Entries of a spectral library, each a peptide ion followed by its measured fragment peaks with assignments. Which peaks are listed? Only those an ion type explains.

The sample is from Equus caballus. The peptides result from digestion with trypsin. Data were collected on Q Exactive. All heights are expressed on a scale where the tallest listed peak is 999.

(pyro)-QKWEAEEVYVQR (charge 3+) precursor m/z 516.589
101.072 = 62 <Q immonium>
102.056 = 168 <E immonium>
112.087 = 51 <R-NH3 immonium>
136.076 = 999 <Y immonium>
158.093 = 86 <y1-NH3>
159.092 = 48 <W immonium>
173.093 = 57 <EA-CO internal>
175.119 = 227 <y1>
201.087 = 122 <EA internal>
240.135 = 48 <b2>
286.151 = 78 <y2-NH3>
303.178 = 135 <y2>
402.247 = 185 <y3>
565.310 = 333 <y4>
664.381 = 61 <y5>
How sure: firm